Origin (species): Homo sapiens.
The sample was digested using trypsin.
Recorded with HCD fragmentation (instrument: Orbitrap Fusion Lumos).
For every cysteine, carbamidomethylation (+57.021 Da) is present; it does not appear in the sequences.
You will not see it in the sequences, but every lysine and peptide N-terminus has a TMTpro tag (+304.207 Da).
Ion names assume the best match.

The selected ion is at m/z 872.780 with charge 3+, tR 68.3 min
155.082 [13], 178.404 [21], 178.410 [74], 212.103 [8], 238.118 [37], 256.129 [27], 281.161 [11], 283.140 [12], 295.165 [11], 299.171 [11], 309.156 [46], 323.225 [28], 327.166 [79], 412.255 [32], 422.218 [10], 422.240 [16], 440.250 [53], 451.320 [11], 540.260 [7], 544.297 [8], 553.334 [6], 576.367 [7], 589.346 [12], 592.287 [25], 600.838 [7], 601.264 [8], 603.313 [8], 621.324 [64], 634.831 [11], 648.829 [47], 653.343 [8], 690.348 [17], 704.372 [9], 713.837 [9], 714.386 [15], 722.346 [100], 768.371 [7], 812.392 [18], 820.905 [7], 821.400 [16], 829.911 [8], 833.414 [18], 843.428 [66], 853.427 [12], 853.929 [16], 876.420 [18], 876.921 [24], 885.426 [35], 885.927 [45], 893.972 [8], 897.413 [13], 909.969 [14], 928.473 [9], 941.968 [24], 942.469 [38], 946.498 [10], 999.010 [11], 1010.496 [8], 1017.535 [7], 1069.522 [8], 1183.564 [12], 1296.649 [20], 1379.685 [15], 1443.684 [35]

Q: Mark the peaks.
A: 295.165: y2, 621.324: y6, 714.386: b4, 843.428: b5, 422.218: b5²⁺, 1069.522: b7, 1183.564: b8, 592.287: b8²⁺, 1296.649: b9, 648.829: b9²⁺, 1443.684: b10, 722.346: b10²⁺, 821.400: b12²⁺, 885.426: b13²⁺, 941.968: b14²⁺, 603.313: y6-H2O, 1379.685: b10-CH4SO, 713.837: b10-NH3²⁺, 812.392: b12-H2O²⁺, 876.420: b13-H2O²⁺, 155.082: int(PG), 238.118: int(PGT-H2O), 256.129: int(PGT), 309.156: int(PTQ-H2O), 327.166: int(PTQ), 440.250: int(PTQI), 553.334: int(PTQII), 601.264: int(PENLM[+15.9949]), 876.921: b13-H2O²⁺ 13C, 885.927: b13²⁺ 13C, 942.469: b14²⁺ 13C

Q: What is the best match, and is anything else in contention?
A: GQSHEPENLM[+15.9949]PTQIIPGTALY
Chance of being right: 99%

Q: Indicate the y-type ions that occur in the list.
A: y2 and y6.

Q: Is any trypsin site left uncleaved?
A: The peptide contains none.

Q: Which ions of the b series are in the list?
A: b4, b5, b7, b8, b9, b10, b12, b13 and b14.